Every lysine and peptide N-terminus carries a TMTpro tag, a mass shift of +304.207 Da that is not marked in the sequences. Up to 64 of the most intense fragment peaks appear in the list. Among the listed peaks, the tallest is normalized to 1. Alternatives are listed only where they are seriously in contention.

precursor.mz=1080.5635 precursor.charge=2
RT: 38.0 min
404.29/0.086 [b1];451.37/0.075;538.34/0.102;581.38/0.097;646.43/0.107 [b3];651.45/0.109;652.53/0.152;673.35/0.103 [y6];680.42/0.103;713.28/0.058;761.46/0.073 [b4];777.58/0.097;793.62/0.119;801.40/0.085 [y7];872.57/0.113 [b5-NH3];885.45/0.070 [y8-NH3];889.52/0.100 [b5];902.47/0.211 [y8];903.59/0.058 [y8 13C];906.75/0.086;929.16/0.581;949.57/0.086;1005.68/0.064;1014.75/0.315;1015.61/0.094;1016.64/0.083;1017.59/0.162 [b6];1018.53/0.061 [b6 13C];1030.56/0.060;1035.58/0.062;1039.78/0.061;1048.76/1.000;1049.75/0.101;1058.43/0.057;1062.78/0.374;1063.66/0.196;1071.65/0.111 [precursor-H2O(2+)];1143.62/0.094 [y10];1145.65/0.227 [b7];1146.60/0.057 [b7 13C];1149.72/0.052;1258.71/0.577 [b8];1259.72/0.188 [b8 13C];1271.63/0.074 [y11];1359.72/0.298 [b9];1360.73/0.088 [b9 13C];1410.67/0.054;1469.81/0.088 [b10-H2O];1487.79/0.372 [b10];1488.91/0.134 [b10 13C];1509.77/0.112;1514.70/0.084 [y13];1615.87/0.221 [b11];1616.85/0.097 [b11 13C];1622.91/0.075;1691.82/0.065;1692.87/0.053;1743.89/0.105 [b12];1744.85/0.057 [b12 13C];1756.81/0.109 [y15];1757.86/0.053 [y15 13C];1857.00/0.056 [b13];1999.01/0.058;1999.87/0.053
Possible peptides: {"VEIDQQQLTQQQLNGN": "very high"}
Molecular formula: C84[13C]7H151N25[15N]2O33 | Monoisotopic mass: 2159.1143 Da | Bonds covered: 12 of 15 | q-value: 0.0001 | Residues whose order the peaks leave open: E2-I3, N14-N16

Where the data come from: The material is from Homo sapiens. Recorded for this sample: strain: HEK293T; material: cultured cells; extract: AHA-labelled newly synthesized proteins, streptavidin enrichment. Digestion: trypsin. Run on Orbitrap Fusion Lumos, fragmented with CID. Low-resolution MS/MS; allow 0.5 m/z on fragment masses.